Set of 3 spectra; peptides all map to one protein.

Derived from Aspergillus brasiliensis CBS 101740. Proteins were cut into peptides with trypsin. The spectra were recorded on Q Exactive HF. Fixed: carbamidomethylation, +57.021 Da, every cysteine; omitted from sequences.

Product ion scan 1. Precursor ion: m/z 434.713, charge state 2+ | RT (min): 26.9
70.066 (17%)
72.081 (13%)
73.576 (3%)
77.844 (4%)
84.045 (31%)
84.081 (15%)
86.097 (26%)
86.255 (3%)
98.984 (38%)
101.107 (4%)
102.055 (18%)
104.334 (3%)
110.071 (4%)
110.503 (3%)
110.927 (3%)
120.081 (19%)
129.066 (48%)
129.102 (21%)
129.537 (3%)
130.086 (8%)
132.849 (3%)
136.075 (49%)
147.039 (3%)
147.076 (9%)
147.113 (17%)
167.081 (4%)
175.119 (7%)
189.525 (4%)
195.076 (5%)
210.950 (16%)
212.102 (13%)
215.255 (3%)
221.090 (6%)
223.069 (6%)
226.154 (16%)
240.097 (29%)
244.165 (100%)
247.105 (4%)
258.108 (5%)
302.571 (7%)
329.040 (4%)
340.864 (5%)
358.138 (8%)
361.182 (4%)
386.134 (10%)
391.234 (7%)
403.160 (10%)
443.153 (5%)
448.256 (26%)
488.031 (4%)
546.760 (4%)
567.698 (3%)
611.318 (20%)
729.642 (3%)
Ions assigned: 147.11 (y1) | 244.17 (y2) | 391.23 (y3) | 448.26 (y4) | 611.32 (y5) | 258.11 (b2) | 129.10 (y1-18) | 130.09 (y1-17) | 226.15 (y2-18) | 240.10 (b2-18) | 403.16 (b3-18) | 102.06 (a1) | 221.09 (YG internal) | 70.07 (imm(P)) | 84.05 (imm(E-18)) | 84.08 (imm(K-17)) | 101.11 (imm(K)) | 120.08 (imm(F)) | 136.08 (imm(Y))
Interpretation: EQYGFPK
ID confidence: 99%
Could also be: none found

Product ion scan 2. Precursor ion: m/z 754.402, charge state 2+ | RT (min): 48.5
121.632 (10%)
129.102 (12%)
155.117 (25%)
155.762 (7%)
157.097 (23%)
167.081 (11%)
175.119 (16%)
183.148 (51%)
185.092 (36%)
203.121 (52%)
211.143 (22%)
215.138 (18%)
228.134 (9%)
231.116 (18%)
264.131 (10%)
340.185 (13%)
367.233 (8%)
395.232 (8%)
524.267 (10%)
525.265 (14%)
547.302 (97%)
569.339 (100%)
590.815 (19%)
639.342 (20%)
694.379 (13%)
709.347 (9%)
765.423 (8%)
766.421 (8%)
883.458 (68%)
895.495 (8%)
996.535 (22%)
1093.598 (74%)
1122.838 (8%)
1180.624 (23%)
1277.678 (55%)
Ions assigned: 175.12 (y1) | 569.34 (y5) | 883.46 (y8) | 996.54 (y9) | 1093.60 (y10) | 547.30 (y10^2) | 1180.62 (y11) | 590.82 (y11^2) | 1277.68 (y12) | 639.34 (y12^2) | 231.12 (b2) | 203.12 (a2) | 157.10 (PS-28 internal) | 167.08 (PS-18 internal) | 183.15 (PI-28 internal) | 185.09 (PS internal) | 211.14 (PI internal) | 340.19 (PIE internal) | 524.27 (PSPIE internal) | 525.27 (PIEGQ internal)
Interpretation: VMPSPIEGQPPSLR
ID confidence: 99%
Could also be: none found

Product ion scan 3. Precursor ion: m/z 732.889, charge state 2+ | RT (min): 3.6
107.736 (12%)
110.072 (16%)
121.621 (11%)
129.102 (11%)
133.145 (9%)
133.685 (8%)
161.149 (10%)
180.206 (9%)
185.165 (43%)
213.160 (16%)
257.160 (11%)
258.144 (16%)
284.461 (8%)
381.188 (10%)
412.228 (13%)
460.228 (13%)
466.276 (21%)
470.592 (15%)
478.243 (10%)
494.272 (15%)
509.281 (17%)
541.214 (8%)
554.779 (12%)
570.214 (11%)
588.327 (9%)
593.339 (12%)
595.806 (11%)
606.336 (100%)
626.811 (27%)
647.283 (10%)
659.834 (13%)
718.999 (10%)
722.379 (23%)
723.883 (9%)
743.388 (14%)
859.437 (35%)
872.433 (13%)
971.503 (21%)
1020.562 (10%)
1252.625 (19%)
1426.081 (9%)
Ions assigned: 412.23 (y3) | 509.28 (y4) | 606.34 (y5) | 743.39 (y6) | 872.43 (y7) | 971.50 (y8) | 554.78 (y9^2) | 1252.63 (y11) | 626.81 (y11^2) | 213.16 (b2) | 494.27 (b5) | 593.34 (b6) | 722.38 (b7) | 859.44 (b8) | 595.81 (b11^2) | 659.83 (b12^2) | 129.10 (y1-18) | 257.16 (y2-18) | 258.14 (y2-17) | 185.17 (a2) | 466.28 (a5) | 723.88 (prec-18^2) | 381.19 (SGHV internal) | 460.23 (PPHQ internal) | 110.07 (imm(H))
Interpretation: VISGHVEHPPHQK
ID confidence: 99%
Could also be: none found

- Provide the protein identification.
  Acetoacetate decarboxylase (ASPBRDRAFT_666359, A0A1L9U340).

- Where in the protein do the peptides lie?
  EQYGFPK (110-116), VISGHVEHPPHQK (135-147), VMPSPIEGQPPSLR (177-190).

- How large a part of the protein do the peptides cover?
  In residues: 34 of 253, or 13%.